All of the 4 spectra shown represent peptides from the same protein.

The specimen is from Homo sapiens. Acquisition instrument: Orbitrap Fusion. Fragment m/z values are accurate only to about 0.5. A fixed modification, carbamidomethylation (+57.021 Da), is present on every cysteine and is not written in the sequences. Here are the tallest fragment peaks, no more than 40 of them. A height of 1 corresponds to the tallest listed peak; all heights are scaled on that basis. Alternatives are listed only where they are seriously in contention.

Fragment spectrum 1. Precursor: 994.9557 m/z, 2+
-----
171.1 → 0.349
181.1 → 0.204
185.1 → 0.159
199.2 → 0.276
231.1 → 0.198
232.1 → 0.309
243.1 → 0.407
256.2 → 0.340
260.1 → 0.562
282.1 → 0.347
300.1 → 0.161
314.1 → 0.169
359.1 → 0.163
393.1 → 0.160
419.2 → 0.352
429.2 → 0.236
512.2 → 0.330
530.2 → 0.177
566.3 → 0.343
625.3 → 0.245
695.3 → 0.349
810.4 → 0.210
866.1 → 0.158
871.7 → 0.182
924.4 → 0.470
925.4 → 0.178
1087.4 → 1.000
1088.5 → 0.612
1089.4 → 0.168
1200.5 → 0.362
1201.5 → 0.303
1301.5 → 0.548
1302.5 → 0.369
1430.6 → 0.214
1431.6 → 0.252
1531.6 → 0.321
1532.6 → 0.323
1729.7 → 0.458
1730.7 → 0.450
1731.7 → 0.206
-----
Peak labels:
m/z 256.2: y(2)+ +TK[+8.0142]
m/z 419.2: y(3)+ +Y
m/z 566.3: y(4)+ +F
m/z 695.3: y(5)+ +E
m/z 810.4: y(6)+ +D
m/z 924.4: y(7)+ +N
m/z 1087.4: y(8)+ +Y
m/z 1200.5: y(9)+ +I
m/z 1301.5: y(10)+ +T
m/z 1430.6: y(11)+ +E
m/z 1531.6: y(12)+ +T
m/z 1729.7: y(14)+ +PT
m/z 260.1: b(2)+ +VC
m/z 232.1: a(2)+
m/z 925.4: y(7)+ isotope
m/z 1088.5: y(8)+ isotope
m/z 1201.5: y(9)+ isotope
m/z 1302.5: y(10)+ isotope
m/z 1532.6: y(12)+ isotope
m/z 1730.7: y(14)+ isotope
Candidates, best first:
1) VCPTTETIYNDEFYTK[+8.0142] [99%]

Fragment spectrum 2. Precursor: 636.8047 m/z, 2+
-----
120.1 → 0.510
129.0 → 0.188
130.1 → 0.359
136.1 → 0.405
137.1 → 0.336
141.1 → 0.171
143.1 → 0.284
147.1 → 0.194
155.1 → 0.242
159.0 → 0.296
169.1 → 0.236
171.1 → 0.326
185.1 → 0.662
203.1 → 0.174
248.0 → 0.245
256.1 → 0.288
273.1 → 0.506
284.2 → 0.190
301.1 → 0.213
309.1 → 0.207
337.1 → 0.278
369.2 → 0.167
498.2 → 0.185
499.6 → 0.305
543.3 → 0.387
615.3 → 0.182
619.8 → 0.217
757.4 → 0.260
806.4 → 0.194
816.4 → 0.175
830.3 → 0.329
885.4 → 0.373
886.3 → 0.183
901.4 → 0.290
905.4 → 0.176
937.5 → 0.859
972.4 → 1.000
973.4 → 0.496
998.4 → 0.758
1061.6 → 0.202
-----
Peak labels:
m/z 185.1: y(1)+ +R[+10.0083]
m/z 256.1: y(2)+ +A
m/z 369.2: y(3)+ +L
m/z 498.2: y(4)+ +E
m/z 757.4: y(6)+ +CV
m/z 885.4: y(7)+ +Q
m/z 972.4: y(8)+ +S
m/z 301.1: b(2)+ +NW
m/z 284.2: b(2)-NH3+
m/z 273.1: a(2)+
m/z 159.0: Imm-W
m/z 973.4: y(8)+ isotope
Candidates, best first:
1) NWSQCVELAR[+10.0083] [99%]

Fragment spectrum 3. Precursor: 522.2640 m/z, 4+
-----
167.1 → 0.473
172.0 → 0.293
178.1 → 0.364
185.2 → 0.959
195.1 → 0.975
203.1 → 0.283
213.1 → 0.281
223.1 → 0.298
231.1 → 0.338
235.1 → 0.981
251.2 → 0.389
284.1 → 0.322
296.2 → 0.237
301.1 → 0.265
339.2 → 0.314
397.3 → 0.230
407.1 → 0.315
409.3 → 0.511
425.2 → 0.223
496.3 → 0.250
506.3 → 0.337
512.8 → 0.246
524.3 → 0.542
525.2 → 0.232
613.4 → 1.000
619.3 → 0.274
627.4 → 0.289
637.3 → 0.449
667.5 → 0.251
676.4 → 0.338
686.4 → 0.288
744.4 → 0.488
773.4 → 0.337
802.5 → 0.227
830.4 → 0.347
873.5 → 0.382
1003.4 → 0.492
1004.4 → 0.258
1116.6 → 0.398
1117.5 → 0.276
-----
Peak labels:
m/z 185.2: y(1)+ +R[+10.0083]
m/z 409.3: y(3)+ +SH
m/z 686.4: y(5)+ +YN
m/z 773.4: y(6)+ +S
m/z 1003.4: y(8)+ +TE
m/z 1116.6: y(9)+ +L
m/z 627.4: y(10)++ +H
m/z 195.1: b(2)+ +GH
m/z 296.2: b(3)+ +T
m/z 425.2: b(4)+ +E
m/z 213.1: b(4)++
m/z 524.3: b(5)+ +V
m/z 637.3: b(6)+ +I
m/z 407.1: b(4)-H2O+
m/z 619.3: b(6)-H2O+
m/z 830.4: b(15)-H2O++
m/z 496.3: a(5)+
m/z 167.1: a(2)+ or y(1)-H2O+
m/z 506.3: b(5)-H2O+ or y(4)-NH3+
m/z 525.2: b(5)+ isotope
m/z 1004.4: y(8)+ isotope
m/z 1117.5: y(9)+ isotope
Candidates, best first:
1) GHTEVIVPHLTESYNSHR[+10.0083] [99%]

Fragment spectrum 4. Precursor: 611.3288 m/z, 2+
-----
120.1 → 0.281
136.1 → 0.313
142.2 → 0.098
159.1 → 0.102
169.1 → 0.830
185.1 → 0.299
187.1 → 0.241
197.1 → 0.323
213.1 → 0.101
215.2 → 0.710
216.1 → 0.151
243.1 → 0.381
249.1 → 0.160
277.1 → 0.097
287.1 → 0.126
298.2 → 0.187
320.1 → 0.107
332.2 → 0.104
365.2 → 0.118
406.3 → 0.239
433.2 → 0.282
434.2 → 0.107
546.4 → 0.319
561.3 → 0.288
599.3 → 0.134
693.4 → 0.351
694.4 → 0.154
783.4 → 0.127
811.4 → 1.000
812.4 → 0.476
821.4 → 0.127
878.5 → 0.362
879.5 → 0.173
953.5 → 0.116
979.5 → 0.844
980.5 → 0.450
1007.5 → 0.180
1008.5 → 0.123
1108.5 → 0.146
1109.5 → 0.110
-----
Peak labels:
m/z 185.1: y(1)+ +R[+10.0083]
m/z 332.2: y(2)+ +F
m/z 433.2: y(3)+ +T
m/z 546.4: y(4)+ +L
m/z 693.4: y(5)+ +F
m/z 821.4: y(6)+ +Q
m/z 878.5: y(7)+ +G
m/z 979.5: y(8)+ +T
m/z 1108.5: y(9)+ +E
m/z 243.1: b(2)+ +LE
m/z 215.2: a(2)+
m/z 120.1: Imm-F
m/z 434.2: y(3)+ isotope
m/z 694.4: y(5)+ isotope
m/z 879.5: y(7)+ isotope
m/z 980.5: y(8)+ isotope
m/z 1109.5: y(9)+ isotope
Candidates, best first:
1) LETGQFLTFR[+10.0083] [99%]

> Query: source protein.
Ubiquitin-like modifier-activating enzyme 6 (UBA6, A0AVT1).

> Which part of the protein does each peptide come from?
LETGQFLTFR (239-248), VCPTTETIYNDEFYTK (545-560), GHTEVIVPHLTESYNSHR (598-615), NWSQCVELAR (695-704).

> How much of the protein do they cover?
Out of 1052 residues, 54; that is 5%.